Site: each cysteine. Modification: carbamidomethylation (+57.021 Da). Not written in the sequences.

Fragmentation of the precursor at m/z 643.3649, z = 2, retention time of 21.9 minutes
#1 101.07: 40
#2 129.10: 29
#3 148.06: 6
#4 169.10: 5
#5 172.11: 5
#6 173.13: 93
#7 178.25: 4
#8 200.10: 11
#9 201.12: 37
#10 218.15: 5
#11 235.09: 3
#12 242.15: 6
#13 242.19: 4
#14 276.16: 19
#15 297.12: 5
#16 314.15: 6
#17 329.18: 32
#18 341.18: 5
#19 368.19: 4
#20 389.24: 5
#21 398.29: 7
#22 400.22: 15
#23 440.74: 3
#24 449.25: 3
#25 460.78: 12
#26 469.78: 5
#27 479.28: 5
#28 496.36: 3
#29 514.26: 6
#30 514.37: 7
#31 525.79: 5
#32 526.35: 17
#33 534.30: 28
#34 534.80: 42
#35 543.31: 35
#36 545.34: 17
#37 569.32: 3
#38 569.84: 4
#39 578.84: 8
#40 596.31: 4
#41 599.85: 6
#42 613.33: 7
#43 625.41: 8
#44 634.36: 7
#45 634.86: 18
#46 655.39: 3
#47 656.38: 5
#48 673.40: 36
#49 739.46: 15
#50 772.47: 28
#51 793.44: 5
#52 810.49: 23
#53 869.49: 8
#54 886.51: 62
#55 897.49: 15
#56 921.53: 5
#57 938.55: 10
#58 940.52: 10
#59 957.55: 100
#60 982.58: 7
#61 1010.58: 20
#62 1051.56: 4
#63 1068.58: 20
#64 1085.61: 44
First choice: SLQANVQRLKE
Match confidence: very high
Modified residues: none
Elemental formula: C54H96N18O18
Calculated mass: 1284.7150 Da
Precursor error: +0.2 ppm
Cleavages seen: 10 of 10
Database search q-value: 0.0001
From protein: Large ribosomal subunit protein eL13 (RPL13, P26373)
Position in protein: 109-119
Measured neutral mass: 1284.715 Da
Ion assignments: imm Q = 101.07; y1 = 148.06; int QA-CO = 172.11; a2 = 173.13; int QA = 200.10; b2 = 201.12; int LQ = 242.15; int LK = 242.19; y2 = 276.16; int QAN = 314.15; b3 = 329.18; y3 = 389.24; int RLK = 398.29; b4 = 400.22; b8-NH3++ = 440.74; b8++ = 449.25; y8++ = 479.28; b5 = 514.26; int QRLK = 526.35; y9-H2O++ = 534.30; y9-NH3++ = 534.80; y9++ = 543.31; y4 = 545.34; b10++ = 569.84; b6-NH3 = 596.31; y10++ = 599.85; b6 = 613.33; precursor-H2O++ = 634.36; precursor-NH3++ = 634.86; y5-H2O = 655.39; y5-NH3 = 656.38; y5 = 673.40; y6 = 772.47; y7-NH3 = 869.49; y7 = 886.51; b8 = 897.49; y8-NH3 = 940.52; y8 = 957.55; a9 = 982.58; b9 = 1010.58; y9-NH3 = 1068.58; y9 = 1085.61

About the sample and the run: Source species: Homo sapiens. enzyme=Glu-C. MS instrument: Orbitrap Fusion Lumos | fragmentation: HCD.